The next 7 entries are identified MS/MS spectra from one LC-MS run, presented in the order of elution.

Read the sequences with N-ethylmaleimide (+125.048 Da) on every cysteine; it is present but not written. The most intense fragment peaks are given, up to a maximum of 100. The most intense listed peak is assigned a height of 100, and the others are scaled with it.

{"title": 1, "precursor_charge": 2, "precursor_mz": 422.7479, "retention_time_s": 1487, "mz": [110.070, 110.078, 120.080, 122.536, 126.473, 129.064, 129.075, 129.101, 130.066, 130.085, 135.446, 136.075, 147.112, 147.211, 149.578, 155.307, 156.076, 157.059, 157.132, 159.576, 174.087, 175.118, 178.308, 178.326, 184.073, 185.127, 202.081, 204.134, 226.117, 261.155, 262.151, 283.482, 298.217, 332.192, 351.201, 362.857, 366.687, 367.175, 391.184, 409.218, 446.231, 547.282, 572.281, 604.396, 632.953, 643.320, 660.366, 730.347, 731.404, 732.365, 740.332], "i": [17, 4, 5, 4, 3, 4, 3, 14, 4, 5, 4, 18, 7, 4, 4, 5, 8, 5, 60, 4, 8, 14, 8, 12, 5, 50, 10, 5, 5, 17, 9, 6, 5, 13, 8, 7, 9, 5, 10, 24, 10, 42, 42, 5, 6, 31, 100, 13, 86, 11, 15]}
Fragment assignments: 660.366 = y6; 731.404 = y7; 157.132 = a2; 185.127 = b2; 547.282 = y5; 261.155 = y2; 129.101 = y1-18; 332.192 = y3; 446.231 = y4; 147.112 = y1; 130.085 = y1-17
Top hit: IALTNANK
Confidence: near certain
Mods: none
Error: -0.2 ppm
Intensity explained: 52%
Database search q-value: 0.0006
Protein: ER membrane protein complex subunit 2 (FGENESH: predicted gene_12.76, A0A0K3CNK8)

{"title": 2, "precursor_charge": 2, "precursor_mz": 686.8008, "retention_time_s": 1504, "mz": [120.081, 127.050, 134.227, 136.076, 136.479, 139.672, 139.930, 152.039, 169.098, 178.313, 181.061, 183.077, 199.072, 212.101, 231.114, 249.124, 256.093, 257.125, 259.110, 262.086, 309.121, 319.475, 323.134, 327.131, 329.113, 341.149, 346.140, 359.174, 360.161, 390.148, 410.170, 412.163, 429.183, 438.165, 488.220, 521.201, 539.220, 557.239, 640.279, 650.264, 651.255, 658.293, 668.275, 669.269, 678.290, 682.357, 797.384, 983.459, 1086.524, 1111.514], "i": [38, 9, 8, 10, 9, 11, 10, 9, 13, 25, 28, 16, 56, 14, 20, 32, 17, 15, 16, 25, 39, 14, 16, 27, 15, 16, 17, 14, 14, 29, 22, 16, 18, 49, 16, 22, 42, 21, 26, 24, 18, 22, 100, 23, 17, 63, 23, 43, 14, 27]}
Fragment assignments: 682.357 = y6; 983.459 = y8; 390.148 = b3; 1111.514 = y9; 262.086 = b2; 797.384 = y7; 678.290 = p-17^2
Top hit: NM[Oxidation]QWDPETAHK
Confidence: very likely
Mods: oxidation on M2
Error: -0.5 ppm
Intensity explained: 19%
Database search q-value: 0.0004

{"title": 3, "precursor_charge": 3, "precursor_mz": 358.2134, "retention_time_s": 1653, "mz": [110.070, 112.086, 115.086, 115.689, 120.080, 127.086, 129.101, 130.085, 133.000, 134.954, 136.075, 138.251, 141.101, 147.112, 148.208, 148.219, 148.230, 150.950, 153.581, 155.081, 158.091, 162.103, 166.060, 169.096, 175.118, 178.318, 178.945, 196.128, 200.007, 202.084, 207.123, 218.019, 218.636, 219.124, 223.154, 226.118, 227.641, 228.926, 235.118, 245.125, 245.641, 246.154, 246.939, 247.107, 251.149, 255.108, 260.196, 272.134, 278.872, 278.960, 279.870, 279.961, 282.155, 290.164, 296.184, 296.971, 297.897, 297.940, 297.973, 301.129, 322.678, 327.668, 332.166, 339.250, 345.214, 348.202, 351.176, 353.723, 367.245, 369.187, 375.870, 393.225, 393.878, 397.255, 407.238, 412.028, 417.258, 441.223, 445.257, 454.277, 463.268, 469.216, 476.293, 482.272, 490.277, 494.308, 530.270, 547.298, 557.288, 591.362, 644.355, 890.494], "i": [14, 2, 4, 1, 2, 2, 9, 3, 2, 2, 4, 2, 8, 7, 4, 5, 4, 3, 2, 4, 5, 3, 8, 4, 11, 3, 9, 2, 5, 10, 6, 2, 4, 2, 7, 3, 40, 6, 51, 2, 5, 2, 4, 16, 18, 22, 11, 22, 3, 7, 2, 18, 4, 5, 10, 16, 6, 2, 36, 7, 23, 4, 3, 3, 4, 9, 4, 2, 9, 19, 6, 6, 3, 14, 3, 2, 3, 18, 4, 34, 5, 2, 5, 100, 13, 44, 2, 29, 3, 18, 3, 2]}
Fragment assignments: 482.272 = b4; 494.308 = y4; 454.277 = a4; 272.134 = b2; 255.108 = b2-17; 369.187 = b3; 591.362 = y5; 110.070 = H immonium; 397.255 = y3; 260.196 = y2; 296.184 = y5^2; 129.101 = y1-18; 367.245 = internal RPL; 348.202 = internal PHL; 147.112 = y1; 290.164 = b5^2; 351.176 = b3-18; 445.257 = internal LPPH; 130.085 = y1-17; 112.086 = R-17 immonium
Top hit: DRPLPPHLK
Confidence: near certain
Mods: none
Error: -0.5 ppm
Intensity explained: 41%
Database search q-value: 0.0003
Protein: methionyl-tRNA formyltransferase (FGENESH: predicted gene_18.116, A0A0K3CPP9)

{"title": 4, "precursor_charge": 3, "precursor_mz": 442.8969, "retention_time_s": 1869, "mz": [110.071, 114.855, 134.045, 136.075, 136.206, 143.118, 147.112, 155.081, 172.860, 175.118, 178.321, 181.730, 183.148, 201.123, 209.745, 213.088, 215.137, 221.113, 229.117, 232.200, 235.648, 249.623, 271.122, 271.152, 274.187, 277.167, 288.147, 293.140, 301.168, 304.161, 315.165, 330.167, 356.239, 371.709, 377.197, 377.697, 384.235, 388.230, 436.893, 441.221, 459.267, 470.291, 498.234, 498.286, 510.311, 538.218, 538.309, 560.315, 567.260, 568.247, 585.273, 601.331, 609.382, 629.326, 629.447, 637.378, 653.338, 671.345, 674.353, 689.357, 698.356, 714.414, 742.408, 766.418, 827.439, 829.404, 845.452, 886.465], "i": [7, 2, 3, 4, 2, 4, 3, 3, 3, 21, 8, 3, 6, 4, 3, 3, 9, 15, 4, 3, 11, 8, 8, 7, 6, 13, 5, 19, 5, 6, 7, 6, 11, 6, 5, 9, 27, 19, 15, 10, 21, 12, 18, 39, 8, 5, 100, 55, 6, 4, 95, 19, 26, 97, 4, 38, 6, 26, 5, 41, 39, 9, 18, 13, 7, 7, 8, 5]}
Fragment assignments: 629.326 = b5; 585.273 = y5; 698.356 = y6; 498.286 = b4; 175.118 = y1; 293.140 = y5^2; 601.331 = a5; 742.408 = b6; 498.234 = y4; 221.113 = y3^2; 436.893 = p-18^3; 470.291 = a4; 441.221 = y3; 714.414 = a6; 249.623 = y4^2; 271.122 = b2-17; 110.071 = H immonium; 315.165 = b5^2; 829.404 = y7; 567.260 = y5-18; 304.161 = y2; 371.709 = b6^2; 886.465 = b8; 288.147 = b2; 201.123 = internal LS; 568.247 = y5-17
Top hit: MRPLMLSGHER
Confidence: near certain
Mods: none
Error: -0.6 ppm
Intensity explained: 48%
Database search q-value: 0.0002

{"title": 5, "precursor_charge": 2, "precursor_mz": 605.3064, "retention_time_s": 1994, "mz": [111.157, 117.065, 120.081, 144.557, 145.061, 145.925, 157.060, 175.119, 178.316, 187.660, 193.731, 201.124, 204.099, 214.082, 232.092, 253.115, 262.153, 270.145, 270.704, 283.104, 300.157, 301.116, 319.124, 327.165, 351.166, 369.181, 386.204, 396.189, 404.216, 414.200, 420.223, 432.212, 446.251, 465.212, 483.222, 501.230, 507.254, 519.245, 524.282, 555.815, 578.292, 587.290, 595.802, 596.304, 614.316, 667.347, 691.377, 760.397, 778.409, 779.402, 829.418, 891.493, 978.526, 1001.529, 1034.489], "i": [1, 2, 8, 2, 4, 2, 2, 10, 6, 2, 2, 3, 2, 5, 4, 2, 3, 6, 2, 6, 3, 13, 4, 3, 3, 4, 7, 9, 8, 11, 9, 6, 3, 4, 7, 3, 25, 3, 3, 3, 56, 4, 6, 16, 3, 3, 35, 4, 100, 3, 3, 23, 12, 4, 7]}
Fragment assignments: 778.409 = y8; 578.292 = y6; 691.377 = y7; 507.254 = y5; 891.493 = y9; 596.304 = p-18^2; 301.116 = b4-18; 978.526 = y10; 414.200 = b5-18; 175.119 = y1; 420.223 = y4; 404.216 = a5; 432.212 = b5; 214.082 = b3-18; 145.061 = b2; 319.124 = b4; 760.397 = y8-18; 232.092 = b3; 501.230 = b6-18; 519.245 = b6; 614.316 = b7-18; 446.251 = y9^2; 262.153 = y2; 201.124 = internal SL; 524.282 = y11-18^2; 204.099 = a3; 117.065 = a2
Top hit: SGSSLSLASSASR
Confidence: near certain
Mods: none
Error: -1.2 ppm
Intensity explained: 77%
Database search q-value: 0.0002

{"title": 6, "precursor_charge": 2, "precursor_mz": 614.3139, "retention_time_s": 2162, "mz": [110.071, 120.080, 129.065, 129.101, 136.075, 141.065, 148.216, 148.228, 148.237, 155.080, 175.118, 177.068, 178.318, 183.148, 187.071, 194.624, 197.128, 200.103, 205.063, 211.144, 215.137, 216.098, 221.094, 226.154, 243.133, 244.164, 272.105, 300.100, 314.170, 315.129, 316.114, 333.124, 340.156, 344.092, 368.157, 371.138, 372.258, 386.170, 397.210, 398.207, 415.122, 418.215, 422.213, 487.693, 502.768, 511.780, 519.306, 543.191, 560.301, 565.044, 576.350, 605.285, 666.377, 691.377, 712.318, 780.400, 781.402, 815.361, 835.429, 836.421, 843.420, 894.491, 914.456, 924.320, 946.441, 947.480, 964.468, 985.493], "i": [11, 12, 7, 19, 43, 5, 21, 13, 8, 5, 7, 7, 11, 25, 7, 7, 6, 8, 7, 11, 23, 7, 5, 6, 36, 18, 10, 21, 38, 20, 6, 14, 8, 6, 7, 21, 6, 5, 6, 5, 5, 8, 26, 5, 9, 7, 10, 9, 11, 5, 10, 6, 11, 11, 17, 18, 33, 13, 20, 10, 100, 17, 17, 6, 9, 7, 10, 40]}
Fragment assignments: 843.420 = y8; 985.493 = y10; 314.170 = b3; 243.133 = b2; 781.402 = b8; 422.213 = y8^2; 215.137 = a2; 129.101 = y1-18; 914.456 = y9; 560.301 = y5; 397.210 = internal PADL
Top hit: LEAAPADLQGDK
Confidence: very likely
Mods: none
Error: -0.8 ppm
Intensity explained: 36%
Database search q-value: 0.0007

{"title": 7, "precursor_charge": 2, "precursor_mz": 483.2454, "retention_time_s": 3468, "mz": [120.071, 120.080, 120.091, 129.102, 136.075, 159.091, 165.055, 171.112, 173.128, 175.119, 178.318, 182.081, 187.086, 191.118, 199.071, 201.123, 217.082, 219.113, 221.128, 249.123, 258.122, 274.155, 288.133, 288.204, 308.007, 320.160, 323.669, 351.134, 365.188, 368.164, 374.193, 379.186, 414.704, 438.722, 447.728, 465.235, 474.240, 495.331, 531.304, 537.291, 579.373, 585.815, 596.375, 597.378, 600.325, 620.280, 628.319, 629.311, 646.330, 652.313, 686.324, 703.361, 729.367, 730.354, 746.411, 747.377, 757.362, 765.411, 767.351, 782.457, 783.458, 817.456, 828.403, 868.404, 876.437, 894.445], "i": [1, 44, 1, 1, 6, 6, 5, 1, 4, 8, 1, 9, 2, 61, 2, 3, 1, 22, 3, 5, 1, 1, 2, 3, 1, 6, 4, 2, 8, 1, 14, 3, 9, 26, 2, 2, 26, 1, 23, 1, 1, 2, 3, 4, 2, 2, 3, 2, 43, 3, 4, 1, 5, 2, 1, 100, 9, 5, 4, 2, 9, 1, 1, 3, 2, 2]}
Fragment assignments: 747.377 = y6; 191.118 = a2; 120.080 = F immonium; 646.330 = y5; 438.722 = y7-18^2; 474.240 = p-18^2; 531.304 = y4; 219.113 = b2; 374.193 = y6^2; 365.188 = y6-18^2; 175.119 = y1; 320.160 = b3; 159.091 = W immonium; 729.367 = y6-18; 249.123 = internal FT; 323.669 = y5^2; 288.204 = y2; 628.319 = y5-18; 221.128 = internal FT-28; 894.445 = y7; 876.437 = y7-18; 730.354 = y6-17; 447.728 = y7^2; 199.071 = internal TD-18; 217.082 = internal TD
Top hit: AFTDGWLR
Confidence: near certain
Mods: none
Error: -0.4 ppm
Intensity explained: 78%
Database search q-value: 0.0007

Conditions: Species listed for the study: Yarrowia lipolytica and Rhodotorula toruloides. Sample details: strain: IFO0880; material: cells; method: label-free data-dependent acquisition, Orbitrap Fusion Lumos. The peptides result from digestion with trypsin. The fragments were produced by HCD.